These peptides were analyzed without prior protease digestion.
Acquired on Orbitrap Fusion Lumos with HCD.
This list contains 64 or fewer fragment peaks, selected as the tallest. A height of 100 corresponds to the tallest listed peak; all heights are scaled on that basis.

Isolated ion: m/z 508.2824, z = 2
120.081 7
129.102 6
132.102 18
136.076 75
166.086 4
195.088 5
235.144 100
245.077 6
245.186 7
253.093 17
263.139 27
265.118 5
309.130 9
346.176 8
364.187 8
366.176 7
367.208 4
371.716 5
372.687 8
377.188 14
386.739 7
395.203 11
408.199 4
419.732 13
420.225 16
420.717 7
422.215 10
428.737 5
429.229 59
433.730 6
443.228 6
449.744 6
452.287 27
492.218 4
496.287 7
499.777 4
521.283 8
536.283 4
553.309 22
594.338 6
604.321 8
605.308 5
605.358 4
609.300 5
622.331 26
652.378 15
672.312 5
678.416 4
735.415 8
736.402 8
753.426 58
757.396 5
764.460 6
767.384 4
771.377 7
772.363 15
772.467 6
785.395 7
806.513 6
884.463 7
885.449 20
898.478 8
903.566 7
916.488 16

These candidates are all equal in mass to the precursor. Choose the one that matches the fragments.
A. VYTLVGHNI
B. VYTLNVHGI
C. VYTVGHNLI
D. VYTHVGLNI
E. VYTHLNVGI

The answer is C.

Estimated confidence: 0.99
Explained peaks: 132.102 y1; 245.186 y2; 496.287 y4; 553.309 y5; 652.378 y6; 753.426 y7; 916.488 y8; 263.139 b2; 364.187 b3; 771.377 b7; 884.463 b8; 536.283 y5-17; 735.415 y7-18; 736.402 y7-17; 898.478 y8-18; 449.744 y8-18^2; 346.176 b3-18; 377.188 b7-18^2; 433.730 b8-18^2; 235.144 a2; 195.088 internal-GH; 265.118 internal-YT; 309.130 internal-GHN; 395.203 internal-TVGH; 408.199 internal-VGHN; 422.215 internal-GHNL; 136.076 Y immonium
Looks chimeric with: DHLKDYLI/2 at m/z 508.77, with 253.093 b2; 366.176 b3; 609.300 b5; 764.460 y6; 772.363 b6; 885.449 b7